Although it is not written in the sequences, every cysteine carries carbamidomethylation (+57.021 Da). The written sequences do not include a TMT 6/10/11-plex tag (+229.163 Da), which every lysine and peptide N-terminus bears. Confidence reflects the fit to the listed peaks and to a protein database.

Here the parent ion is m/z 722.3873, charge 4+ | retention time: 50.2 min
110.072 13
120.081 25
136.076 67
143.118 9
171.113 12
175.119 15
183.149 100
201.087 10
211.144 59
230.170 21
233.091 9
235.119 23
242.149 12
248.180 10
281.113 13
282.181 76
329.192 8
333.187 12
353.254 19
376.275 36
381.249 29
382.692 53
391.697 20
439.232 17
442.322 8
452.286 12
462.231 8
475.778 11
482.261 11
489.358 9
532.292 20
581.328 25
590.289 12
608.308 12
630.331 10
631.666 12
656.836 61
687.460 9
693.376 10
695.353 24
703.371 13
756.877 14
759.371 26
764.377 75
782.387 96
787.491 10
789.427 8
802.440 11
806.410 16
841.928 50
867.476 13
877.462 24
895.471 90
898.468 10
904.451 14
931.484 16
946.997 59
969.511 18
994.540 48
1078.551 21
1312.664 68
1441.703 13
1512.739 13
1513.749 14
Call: NTSYSIVPIAVAEPHFEVLQETGR, 99%
Mods: only the fixed ones; Formula: C127[13C]4H205N32[15N]O40; Theoretical neutral mass: 2885.5126 Da; Error: +2.6 ppm; Explained intensity: 81%; Bond coverage: 20 of 23; Protein match: MEMO1 family protein DQK91_09800 (amrB, A0A6P1ZI51); Neutral mass: 2885.520 Da; Residues the ladder does not order: N1-S3, T22-G23
Peak identities:
110.072 13 Imm-H
120.081 25 Imm-F
136.076 67 Imm-Y
143.118 9 internal AV-CO
171.113 12 internal AV
175.119 15 y1
183.149 100 internal PI-CO
201.087 10 internal AE
211.144 59 internal PI
230.170 21 intact tag
233.091 9 unassigned
235.119 23 internal PH
242.149 12 internal LQ
248.180 10 unassigned
281.113 13 unassigned
282.181 76 internal PIA
329.192 8 unassigned
333.187 12 y3
353.254 19 unassigned
376.275 36 unassigned
381.249 29 internal VPIA
382.692 53 unassigned
391.697 20 unassigned
439.232 17 unassigned
442.322 8 unassigned
452.286 12 internal PIAVA
462.231 8 y4
475.778 11 unassigned
482.261 11 unassigned
489.358 9 unassigned
532.292 20 b3
581.328 25 internal PIAVAE
590.289 12 y5
608.308 12 y10^2+
630.331 10 unassigned
631.666 12 y17^3+
656.836 61 y11^2+
687.460 9 unassigned
693.376 10 unassigned
695.353 24 b4
703.371 13 y6
756.877 14 y13^2+
759.371 26 unassigned
764.377 75 b5-H2O
782.387 96 b5
787.491 10 unassigned
789.427 8 unassigned
802.440 11 y7
806.410 16 y14^2+
841.928 50 y15^2+
867.476 13 a6
877.462 24 b6-H2O
895.471 90 b6
898.468 10 y16^2+
904.451 14 unassigned
931.484 16 y8
946.997 59 y17^2+
969.511 18 b16-H2O^2+
994.540 48 b7
1078.551 21 y9
1312.664 68 y11
1441.703 13 y12
1512.739 13 y13
1513.749 14 y13 iso1
Likely interfering peptide: DLGDEPLYQDFELAGPR, charge 3, m/z 722.03; its peaks: 329.192 = y3 | 630.331 = b4 | 759.371 = b5 | 789.427 = y7 | 904.451 = y8

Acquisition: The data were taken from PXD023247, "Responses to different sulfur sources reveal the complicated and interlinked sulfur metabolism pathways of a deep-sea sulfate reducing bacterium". Species of origin: Oceanidesulfovibrio marinus. Recorded for this sample: run type: fraction series; strain: CS1; material: cells. The peptides result from digestion with trypsin. Measured on Q Exactive Plus (HCD).